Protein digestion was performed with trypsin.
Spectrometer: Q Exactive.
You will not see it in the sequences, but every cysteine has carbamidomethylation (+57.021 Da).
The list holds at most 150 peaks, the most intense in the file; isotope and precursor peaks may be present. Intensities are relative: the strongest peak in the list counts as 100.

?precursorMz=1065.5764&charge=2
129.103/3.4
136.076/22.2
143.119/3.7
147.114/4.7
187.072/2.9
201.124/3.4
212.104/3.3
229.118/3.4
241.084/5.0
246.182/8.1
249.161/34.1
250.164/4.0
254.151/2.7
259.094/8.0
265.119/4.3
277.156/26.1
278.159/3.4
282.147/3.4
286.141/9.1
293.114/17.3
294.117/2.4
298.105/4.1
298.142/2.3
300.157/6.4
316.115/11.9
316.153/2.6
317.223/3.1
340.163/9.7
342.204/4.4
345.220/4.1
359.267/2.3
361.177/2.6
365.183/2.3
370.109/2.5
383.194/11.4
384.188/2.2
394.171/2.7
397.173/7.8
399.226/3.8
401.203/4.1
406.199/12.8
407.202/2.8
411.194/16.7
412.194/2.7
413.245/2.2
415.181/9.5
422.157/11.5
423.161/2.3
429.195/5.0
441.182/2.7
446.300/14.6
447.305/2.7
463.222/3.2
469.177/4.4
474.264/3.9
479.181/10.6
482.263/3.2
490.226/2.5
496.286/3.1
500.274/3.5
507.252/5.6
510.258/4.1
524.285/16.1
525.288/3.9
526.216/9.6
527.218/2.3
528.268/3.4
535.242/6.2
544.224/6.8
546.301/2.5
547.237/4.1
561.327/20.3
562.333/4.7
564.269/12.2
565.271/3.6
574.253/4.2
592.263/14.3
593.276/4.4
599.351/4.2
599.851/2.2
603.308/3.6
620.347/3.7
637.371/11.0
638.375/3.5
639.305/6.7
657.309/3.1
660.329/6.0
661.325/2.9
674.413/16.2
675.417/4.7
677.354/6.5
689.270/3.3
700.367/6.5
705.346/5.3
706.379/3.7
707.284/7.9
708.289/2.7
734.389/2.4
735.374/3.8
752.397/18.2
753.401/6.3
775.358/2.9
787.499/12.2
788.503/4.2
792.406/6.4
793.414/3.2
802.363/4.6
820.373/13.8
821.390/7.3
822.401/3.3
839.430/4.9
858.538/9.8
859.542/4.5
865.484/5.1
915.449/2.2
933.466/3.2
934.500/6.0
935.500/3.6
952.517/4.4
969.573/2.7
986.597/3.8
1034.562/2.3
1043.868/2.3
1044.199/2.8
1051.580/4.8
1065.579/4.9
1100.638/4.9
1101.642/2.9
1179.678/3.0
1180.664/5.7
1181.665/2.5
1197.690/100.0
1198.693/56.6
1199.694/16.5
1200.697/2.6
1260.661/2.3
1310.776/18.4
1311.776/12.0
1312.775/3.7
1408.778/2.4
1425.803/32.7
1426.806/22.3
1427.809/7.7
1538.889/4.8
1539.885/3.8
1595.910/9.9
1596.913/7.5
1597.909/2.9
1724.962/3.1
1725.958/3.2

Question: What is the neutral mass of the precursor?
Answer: 2129.138 Da, where the mass equals 2 times (m/z − 1.00728).

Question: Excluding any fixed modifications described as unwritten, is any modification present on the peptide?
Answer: No.

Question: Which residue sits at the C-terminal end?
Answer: K = lysine.

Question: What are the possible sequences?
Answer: IYEEGIDLPNQALIDSIVK [99%]

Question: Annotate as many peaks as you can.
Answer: y11 at 1197.69, y11 iso1 at 1198.69, a2 at 249.16, y13 at 1425.80, b2 at 277.16, y13 iso1 at 1426.81, Imm-Y at 136.08, y5 at 561.33, y12 at 1310.78, int(YE) at 293.11, y11 iso2 at 1199.69, y6 at 674.41, int(PNQAL) at 524.29, y4 at 446.30, b5 at 592.26, b7 at 820.37, b3 at 406.20, y7 at 787.50, a5 at 564.27, y12 iso1 at 1311.78, int(EEG) at 316.12, int(YEE) at 422.16, int(PNQALI) at 637.37, int(YEEG) at 479.18, y15 at 1595.91, y8 at 858.54, int(PNQ) at 340.16, int(GID) at 286.14, y2 at 246.18, int(EE) at 259.09, y13 iso2 at 1427.81, y15 iso1 at 1596.91, a6 at 677.35, int(EGI) at 300.16, b4 at 535.24, y11-NH3 at 1180.66, a4 at 507.25, b6 at 705.35, int(EE-H2O) at 241.08, y10 at 1100.64, p++ at 1065.58, y14 at 1538.89, y6 iso1 at 675.42, y5 iso1 at 562.33, y1 at 147.11, b7-H2O at 802.36, y8 iso1 at 859.54, int(IDL) at 342.20, int(YE-CO) at 265.12, y11++ at 599.35, b5-H2O at 574.25, y7 iso1 at 788.50, int(EEG-H2O) at 298.11, a2 iso1 at 250.16, int(PNQAL) iso1 at 525.29, y9 at 986.60, y14 iso1 at 1539.89, int(GIDL) at 399.23, y12 iso2 at 1312.78, a5 iso1 at 565.27, int(PNQALI) iso1 at 638.38, b2 iso1 at 278.16, int(EGI-H2O) at 282.15, y1-H2O at 129.10, int(SI) at 201.12, int(ID) at 229.12, int(PN) at 212.10, b8 at 933.47, y16 iso1 at 1725.96, y16 at 1724.96, y11-H2O at 1179.68, y10 iso1 at 1101.64, y15 iso2 at 1597.91, int(EG) at 187.07, b3 iso1 at 407.20, y9-NH3 at 969.57, y4 iso1 at 447.31, y11 iso3 at 1200.70, int(IDS) at 316.15, y11-NH3 iso1 at 1181.67, y13-NH3 at 1408.78, int(YE) iso1 at 294.12, int(IDS-H2O) at 298.14, y3 at 359.27, int(YEE) iso1 at 423.16, y11++ iso1 at 599.85, int(ALID) at 413.25, b8-H2O at 915.45